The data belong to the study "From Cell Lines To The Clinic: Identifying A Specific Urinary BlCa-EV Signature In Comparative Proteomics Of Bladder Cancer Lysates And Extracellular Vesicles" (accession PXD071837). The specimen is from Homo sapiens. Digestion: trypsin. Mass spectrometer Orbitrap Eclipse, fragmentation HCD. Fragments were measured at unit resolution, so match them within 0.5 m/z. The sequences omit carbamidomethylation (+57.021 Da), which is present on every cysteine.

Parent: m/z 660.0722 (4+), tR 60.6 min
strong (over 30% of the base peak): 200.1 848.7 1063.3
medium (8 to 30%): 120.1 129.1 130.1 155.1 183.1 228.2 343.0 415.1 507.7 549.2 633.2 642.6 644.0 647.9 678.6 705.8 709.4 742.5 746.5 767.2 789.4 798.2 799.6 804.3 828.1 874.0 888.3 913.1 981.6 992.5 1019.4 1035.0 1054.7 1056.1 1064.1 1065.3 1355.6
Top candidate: NIDGIGDQEVIKPEN(+0.98)GEHQDSTLK 85%
Molecular formula: C110H177N31O44 | Error: +1.2 ppm | Share of listed intensity explained: 48% | Bond coverage: 8 of 23 | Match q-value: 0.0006 | Source protein: Putative E3 ubiquitin-protein ligase UBR7 (UBR7, Q8N806) | Position in protein: 214-237 | Protein's organism: Homo sapiens
Peak annotations:
- 129.1: y1-H2O
- 200.1: a2
- 228.2: b2
- 507.7: y9++
- 678.6: y12++
- 709.4: y19+++
- 742.5: y13++
- 848.7: y15++
- 913.1: y16++
- 1035.0: y18++
- 1063.3: y19++
- 1355.6: y12